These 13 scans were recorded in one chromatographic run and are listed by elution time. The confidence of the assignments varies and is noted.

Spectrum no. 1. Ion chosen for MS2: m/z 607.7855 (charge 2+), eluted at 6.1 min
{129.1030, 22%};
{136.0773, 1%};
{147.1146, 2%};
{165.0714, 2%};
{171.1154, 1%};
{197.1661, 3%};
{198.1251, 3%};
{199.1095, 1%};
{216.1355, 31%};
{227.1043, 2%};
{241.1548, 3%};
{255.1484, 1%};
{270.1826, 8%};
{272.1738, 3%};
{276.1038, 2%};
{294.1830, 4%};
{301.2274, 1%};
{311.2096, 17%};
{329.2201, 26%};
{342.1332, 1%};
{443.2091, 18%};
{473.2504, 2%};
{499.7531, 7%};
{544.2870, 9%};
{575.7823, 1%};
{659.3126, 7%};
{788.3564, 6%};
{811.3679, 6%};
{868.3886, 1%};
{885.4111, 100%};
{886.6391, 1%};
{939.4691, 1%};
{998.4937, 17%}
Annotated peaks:
147.1146: y1 +K
811.3679: y7
939.4691: y8 +K
276.1038: b2 +M[+15.9949]Q
129.1030: y1-H2O
575.7823: prec-CH4SO^2+
136.0773: imm(Y)
Hits: {"M[+15.9949]QKPMDASYK": "90%"}
Modifications: oxidation on M1; Taxon: Acididesulfobacillus acetoxydans; Observed mass: 1213.556 Da
Probable co-eluting peptide: SKLPEDASNPR, charge 2, m/z 607.32; its peaks: b2 216.1355, y2 272.1738, b3 329.2201, y4 473.2504, y5 544.2870, y6 659.3126, y7 788.3564, y8 885.4111, y9 998.4937

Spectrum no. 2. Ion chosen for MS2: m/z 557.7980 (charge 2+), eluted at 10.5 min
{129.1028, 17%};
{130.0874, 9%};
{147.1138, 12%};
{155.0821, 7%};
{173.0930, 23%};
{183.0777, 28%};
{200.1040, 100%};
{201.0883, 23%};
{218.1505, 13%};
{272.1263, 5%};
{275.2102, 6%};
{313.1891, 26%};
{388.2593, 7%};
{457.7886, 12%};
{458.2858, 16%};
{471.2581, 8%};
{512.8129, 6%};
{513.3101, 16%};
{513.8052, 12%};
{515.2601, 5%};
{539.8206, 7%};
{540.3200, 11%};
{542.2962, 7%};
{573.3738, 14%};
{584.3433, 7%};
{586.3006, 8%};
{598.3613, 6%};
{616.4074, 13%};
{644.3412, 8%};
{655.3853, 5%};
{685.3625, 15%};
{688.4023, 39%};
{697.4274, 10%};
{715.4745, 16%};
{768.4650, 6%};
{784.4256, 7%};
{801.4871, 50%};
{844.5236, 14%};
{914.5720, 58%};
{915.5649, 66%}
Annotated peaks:
515.2601: y5
586.3006: y6 +A
685.3625: y7 +V
784.4256: y8 +V
Hits: {"GATTVVAAPDGR": "90%"}
Modifications: none; Taxon: Acididesulfobacillus acetoxydans; Observed mass: 1113.581 Da
Probable co-eluting peptide: AQLLDGKAVAK, charge 2, m/z 557.34; its peaks: y1 147.1138, b2 200.1040, y2 218.1505, b3 313.1891, y6 573.3738, y7 688.4023, y8 801.4871, y9 914.5720

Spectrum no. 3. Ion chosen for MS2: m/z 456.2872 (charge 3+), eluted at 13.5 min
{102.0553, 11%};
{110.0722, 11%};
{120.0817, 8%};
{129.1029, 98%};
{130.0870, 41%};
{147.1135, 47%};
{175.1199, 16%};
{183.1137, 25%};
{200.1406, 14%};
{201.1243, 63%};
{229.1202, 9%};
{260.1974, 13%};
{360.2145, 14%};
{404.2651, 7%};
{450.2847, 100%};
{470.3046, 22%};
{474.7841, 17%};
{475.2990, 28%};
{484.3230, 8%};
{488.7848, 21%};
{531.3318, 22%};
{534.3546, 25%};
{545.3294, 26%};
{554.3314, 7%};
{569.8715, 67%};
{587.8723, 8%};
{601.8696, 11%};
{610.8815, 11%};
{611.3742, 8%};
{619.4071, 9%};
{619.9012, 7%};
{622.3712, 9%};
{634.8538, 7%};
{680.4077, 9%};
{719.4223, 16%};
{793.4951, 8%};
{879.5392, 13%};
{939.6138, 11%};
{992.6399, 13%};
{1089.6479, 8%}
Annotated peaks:
147.1135: y1 +K
260.1974: y2 +L
939.6138: y8
470.3046: y8^2+
534.3546: y9^2+ +K
569.8715: y10^2+ +A
619.4071: y11^2+ +V
229.1202: b2 +EV
554.3314: b10^2+
610.8815: b11^2+ +L
129.1029: y1-H2O
130.0870: y1-NH3
488.7848: b9-H2O^2+
1089.6479: b10-H2O
545.3294: b10-H2O^2+
601.8696: b11-H2O^2+
102.0553: a1
201.1243: a2
450.2847: prec-H2O^3+
200.1406: int(AK)
Hits: {"EVAKVDRPVLLK": "99%"}
Modifications: none; Taxon: Acididesulfobacillus acetoxydans; Observed mass: 1365.840 Da

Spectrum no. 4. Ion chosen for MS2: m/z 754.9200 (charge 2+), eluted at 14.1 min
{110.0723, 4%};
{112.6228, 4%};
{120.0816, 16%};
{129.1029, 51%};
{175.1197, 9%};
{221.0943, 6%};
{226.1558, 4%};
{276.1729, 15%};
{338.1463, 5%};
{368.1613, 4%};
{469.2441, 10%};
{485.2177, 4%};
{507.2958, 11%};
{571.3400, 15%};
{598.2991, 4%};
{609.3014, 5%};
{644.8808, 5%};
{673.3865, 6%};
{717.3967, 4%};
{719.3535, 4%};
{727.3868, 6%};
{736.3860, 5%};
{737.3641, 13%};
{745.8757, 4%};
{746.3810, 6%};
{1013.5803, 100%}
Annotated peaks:
175.1197: y1 +R
717.3967: y7
1013.5803: y10 +PAK
507.2958: y10^2+
571.3400: y11^2+ +K
644.8808: y12^2+ +F
673.3865: y13^2+ +G
221.0943: b2 +YG
368.1613: b3 +F
226.1558: int(KP)
276.1729: int(FK)
120.0816: imm(F)
Hits: {"YGFKPAKETAGALR": "90%"}
Modifications: none; Taxon: Acididesulfobacillus acetoxydans; Observed mass: 1507.825 Da

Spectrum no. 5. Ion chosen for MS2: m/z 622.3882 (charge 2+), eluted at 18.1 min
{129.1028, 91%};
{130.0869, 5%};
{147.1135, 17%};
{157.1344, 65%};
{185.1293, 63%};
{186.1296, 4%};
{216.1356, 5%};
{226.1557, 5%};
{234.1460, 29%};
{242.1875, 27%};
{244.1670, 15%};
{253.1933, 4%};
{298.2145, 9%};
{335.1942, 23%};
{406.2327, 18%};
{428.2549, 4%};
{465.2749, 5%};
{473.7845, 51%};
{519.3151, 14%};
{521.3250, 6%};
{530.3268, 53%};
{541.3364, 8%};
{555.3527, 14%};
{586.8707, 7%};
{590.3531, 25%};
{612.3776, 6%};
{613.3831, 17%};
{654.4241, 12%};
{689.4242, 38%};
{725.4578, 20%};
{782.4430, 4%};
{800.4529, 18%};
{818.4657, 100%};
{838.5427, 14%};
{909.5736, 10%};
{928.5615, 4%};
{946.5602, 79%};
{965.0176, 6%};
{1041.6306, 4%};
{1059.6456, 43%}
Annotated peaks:
147.1135: y1 +K
234.1460: y2 +S
335.1942: y3 +T
406.2327: y4 +A
519.3151: y5 +L
590.3531: y6 +A
689.4242: y7 +V
818.4657: y8 +E
946.5602: y9 +K
473.7845: y9^2+
1059.6456: y10 +I
530.3268: y10^2+
586.8707: y11^2+ +I
185.1293: b2 +AI
298.2145: b3 +I
555.3527: b5 +KE
654.4241: b6 +V
725.4578: b7 +A
838.5427: b8 +L
909.5736: b9 +A
129.1028: y1-H2O
130.0869: y1-NH3
216.1356: y2-H2O
800.4529: y8-H2O
465.2749: y9-NH3^2+
1041.6306: y10-H2O
521.3250: y10-H2O^2+
157.1344: a2
613.3831: prec-H2O^2+
242.1875: int(IK)
428.2549: int(KEVA)
Hits: {"AIIKEVALATSK": "99%"}
Modifications: none; Taxon: Acididesulfobacillus acetoxydans; Observed mass: 1242.762 Da

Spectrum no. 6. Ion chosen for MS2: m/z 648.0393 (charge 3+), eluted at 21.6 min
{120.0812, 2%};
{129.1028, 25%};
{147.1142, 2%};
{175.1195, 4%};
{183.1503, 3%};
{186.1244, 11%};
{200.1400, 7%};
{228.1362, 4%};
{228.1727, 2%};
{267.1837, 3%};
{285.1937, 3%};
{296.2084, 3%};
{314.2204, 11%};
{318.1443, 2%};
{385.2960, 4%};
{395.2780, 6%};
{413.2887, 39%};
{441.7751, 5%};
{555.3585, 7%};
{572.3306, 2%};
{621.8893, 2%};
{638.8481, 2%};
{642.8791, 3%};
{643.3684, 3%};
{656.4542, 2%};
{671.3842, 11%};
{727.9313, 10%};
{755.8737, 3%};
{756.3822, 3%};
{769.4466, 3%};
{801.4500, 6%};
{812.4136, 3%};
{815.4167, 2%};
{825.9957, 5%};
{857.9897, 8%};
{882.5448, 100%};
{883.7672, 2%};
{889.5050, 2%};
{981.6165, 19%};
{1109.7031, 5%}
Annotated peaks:
175.1195: y1 +R
642.8791: y12^2+
671.3842: y13^2+ +G
727.9313: y14^2+ +I
801.4500: y15^2+ +M[+15.9949]
857.9897: y16^2+ +L
572.3306: y16^3+
228.1362: b2 +NI
769.4466: y15-CH4SO^2+
825.9957: y16-CH4SO^2+
200.1400: a2
Hits: {"NILM[+15.9949]IGPTGVGKTEIARR": "90%"}
Modifications: oxidation on M4; Taxon: Acididesulfobacillus acetoxydans; Observed mass: 1941.096 Da
Probable co-eluting peptide: GKKVPEALAILR, charge 2, m/z 647.92; its peaks: b2 186.1244, b3 314.2204, b4 413.2887, y6 656.4542, y8 882.5448, y9 981.6165

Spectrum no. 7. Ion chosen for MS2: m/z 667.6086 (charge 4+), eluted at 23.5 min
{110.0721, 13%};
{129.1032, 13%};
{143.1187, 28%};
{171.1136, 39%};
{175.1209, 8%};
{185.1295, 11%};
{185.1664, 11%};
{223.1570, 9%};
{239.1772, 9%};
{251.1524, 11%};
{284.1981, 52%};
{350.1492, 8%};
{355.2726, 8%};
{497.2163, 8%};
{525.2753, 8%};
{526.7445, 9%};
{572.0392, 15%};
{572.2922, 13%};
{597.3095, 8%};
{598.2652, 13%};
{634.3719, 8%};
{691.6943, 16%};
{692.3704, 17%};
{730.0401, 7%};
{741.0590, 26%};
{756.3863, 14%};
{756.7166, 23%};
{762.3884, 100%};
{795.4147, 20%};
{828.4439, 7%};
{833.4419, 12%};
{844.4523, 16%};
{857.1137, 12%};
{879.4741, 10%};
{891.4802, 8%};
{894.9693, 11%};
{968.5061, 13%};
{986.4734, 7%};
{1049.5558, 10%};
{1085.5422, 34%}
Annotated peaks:
175.1209: y1 +R
634.3719: y5
891.4802: y7 +EQ
1049.5558: y9 +SA
525.2753: y9^2+
844.4523: y15^2+
894.9693: y16^2+ +T
968.5061: y17^2+ +F
691.6943: y18^3+ +H
730.0401: y19^3+ +D
762.3884: y20^3+ +P
795.4147: y21^3+ +V
171.1136: b2 +VA
284.1981: b3 +L
879.4741: b8
1085.5422: y19-H2O^2+
143.1187: a2
185.1295: int(AL)
350.1492: int(PDH)
497.2163: int(PDHF)
598.2652: int(PDHFT)
110.0721: imm(H)
Hits: {"VALVPDHFTPNKDIASAEQAKLM[+15.9949]R": "99%"}
Modifications: oxidation on M23; Taxon: Acididesulfobacillus acetoxydans; Observed mass: 2666.405 Da

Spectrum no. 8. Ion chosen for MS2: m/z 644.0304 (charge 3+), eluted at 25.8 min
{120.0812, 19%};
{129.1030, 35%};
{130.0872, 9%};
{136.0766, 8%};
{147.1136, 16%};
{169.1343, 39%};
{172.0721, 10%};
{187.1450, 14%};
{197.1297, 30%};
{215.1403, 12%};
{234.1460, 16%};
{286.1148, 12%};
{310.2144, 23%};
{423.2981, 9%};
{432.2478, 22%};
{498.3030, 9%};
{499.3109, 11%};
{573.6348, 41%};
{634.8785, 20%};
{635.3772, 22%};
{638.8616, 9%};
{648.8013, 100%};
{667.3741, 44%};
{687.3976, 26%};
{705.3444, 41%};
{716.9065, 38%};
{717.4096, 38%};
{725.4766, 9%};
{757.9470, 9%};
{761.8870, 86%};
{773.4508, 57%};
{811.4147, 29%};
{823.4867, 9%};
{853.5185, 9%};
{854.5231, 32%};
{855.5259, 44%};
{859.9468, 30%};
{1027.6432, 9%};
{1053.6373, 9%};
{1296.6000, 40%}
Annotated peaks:
638.8616: y11^2+
667.3741: y12^2+ +G
716.9065: y13^2+ +V
773.4508: y14^2+ +L
172.0721: b2 +GN
286.1148: b3 +N
717.4096: y13^2+ iso1
Hits: {"GNNVLVGPAAVEHLDRLR": "90%"}
Modifications: none; Taxon: Acididesulfobacillus acetoxydans; Observed mass: 1929.069 Da

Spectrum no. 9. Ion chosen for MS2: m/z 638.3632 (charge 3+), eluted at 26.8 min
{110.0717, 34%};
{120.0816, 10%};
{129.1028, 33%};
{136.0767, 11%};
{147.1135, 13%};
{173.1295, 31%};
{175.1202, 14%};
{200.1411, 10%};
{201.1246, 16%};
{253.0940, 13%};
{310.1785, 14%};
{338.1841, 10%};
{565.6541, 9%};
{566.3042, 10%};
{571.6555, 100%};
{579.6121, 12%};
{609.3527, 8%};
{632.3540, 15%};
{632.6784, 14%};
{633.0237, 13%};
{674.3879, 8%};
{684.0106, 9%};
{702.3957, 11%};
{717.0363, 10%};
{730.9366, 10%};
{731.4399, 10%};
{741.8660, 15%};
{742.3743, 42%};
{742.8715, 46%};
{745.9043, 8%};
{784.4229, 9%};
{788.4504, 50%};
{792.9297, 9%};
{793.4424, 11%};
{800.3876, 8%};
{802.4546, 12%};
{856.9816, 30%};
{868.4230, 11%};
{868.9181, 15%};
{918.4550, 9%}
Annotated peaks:
147.1135: y1 +K
310.1785: y2 +Y
674.3879: y11^2+
730.9366: y12^2+ +L
788.4504: y13^2+ +D
856.9816: y14^2+ +H
571.6555: y14^3+
609.3527: y15^3+ +L
201.1246: b2 +SL
338.1841: b3 +H
745.9043: b13^2+
802.4546: b14^2+ +L
129.1028: y1-H2O
793.4424: b14-H2O^2+
173.1295: a2
632.3540: prec-H2O^3+
253.0940: int(HD)
110.0717: imm(H)
136.0767: imm(Y)
731.4399: y12^2+ iso1
Hits: {"SLHDLVREGIQNKLYK": "99%"}
Modifications: none; Taxon: Acididesulfobacillus acetoxydans; Observed mass: 1912.068 Da

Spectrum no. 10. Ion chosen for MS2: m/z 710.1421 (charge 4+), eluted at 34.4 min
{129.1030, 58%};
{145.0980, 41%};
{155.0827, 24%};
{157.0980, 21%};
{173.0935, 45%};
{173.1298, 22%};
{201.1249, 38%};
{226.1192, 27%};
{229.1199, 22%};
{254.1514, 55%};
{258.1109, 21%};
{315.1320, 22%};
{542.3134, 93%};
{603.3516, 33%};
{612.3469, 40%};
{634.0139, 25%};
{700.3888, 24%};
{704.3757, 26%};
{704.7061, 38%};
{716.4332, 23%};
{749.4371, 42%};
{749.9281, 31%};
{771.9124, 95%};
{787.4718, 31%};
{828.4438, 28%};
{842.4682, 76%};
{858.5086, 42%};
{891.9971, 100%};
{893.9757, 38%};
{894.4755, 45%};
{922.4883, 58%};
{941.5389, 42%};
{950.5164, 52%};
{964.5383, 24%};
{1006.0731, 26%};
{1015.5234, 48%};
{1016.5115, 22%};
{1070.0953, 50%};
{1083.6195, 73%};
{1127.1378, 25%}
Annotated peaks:
612.3469: y6
1070.0953: b19^2+
858.5086: y16-H2O^2+
Hits: {"MFLGKTPDLTEVRPELVVLSPGVSPR": "60%"}
Observed mass: 2836.539 Da

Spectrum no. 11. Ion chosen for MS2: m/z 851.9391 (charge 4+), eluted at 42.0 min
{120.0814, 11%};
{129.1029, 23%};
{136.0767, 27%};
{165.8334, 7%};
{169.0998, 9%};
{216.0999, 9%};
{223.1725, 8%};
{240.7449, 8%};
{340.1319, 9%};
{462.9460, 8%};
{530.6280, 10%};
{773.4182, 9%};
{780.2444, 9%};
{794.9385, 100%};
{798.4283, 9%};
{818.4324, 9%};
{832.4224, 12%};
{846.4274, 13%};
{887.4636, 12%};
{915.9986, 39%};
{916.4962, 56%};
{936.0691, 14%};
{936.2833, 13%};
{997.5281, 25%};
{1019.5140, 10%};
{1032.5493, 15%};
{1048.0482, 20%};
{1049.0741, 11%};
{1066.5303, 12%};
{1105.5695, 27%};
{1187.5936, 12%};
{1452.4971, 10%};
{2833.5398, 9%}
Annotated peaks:
794.9385: y14^2+
915.9986: y16^2+ +EL
997.5281: y17^2+ +Y
1048.0482: y18^2+ +T
1105.5695: y19^2+ +D
798.4283: b8
1032.5493: b10 +SF
120.0814: imm(F)
136.0767: imm(Y)
916.4962: y16^2+ iso1
Hits: {"IGADKLAESFYDTYELPVVTVRPFNSYGPR": "60%"}
Observed mass: 3403.727 Da

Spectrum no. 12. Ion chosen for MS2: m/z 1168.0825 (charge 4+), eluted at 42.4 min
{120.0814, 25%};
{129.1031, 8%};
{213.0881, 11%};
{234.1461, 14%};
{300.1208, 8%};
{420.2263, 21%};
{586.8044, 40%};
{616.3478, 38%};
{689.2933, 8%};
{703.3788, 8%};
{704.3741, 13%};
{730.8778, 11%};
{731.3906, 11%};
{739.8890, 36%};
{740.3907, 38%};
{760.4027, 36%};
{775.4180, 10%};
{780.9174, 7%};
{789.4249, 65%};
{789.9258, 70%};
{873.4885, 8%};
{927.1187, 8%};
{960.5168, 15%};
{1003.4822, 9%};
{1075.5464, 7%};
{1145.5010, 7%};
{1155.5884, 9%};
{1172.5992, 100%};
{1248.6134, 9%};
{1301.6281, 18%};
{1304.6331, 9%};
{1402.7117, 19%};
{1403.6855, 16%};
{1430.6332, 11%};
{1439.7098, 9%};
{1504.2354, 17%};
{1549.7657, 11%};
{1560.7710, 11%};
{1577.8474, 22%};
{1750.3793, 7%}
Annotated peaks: no assignments
Hits: none found
Observed mass: 4668.301 Da

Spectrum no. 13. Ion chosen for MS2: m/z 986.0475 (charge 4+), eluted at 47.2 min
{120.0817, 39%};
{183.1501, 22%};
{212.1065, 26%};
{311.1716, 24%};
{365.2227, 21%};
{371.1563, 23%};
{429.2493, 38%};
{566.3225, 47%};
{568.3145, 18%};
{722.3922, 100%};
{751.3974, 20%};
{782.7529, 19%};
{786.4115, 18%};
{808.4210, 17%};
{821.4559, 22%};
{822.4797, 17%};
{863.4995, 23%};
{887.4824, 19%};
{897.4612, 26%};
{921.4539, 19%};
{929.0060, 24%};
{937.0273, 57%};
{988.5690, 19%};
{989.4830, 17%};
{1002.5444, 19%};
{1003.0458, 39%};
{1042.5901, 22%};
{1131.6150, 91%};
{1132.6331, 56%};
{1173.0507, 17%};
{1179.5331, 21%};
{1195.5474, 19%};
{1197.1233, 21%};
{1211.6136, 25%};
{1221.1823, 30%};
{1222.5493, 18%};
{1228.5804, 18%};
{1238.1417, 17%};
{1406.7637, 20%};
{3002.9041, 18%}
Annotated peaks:
722.3922: y6
821.4559: y7 +V
1131.6150: y10 +PNV
566.3225: y10^2+
751.3974: y14^2+
808.4210: y15^2+ +N
863.4995: b16^2+
937.0273: b17^2+ +F
921.4539: y18-NH3^2+
311.1716: int(PNV)
371.1563: int(PDGT)
429.2493: int(FPIA)
568.3145: int(PIATAN)
120.0817: imm(F)
Hits: {"SKLSTAVQELIAKQEVFPIATANPDGTPNVVPMTFVK": "60%"}
Observed mass: 3940.161 Da

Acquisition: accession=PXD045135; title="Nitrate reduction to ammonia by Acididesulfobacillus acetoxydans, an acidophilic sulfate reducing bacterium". The analysed material came from Acididesulfobacillus acetoxydans. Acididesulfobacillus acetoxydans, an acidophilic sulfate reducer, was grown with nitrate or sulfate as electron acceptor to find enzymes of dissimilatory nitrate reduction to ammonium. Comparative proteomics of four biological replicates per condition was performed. Conditions of this sample: strain: DSM 29876; material: cells; medium: anoxic basal medium with glycerol and yeast extract; time: mid-exponential phase; treatment: sulfate as electron acceptor (20 mM sulfate). The proteins were cleaved with trypsin. Instrument used: Orbitrap Exploris 480. Fragmentation used: HCD.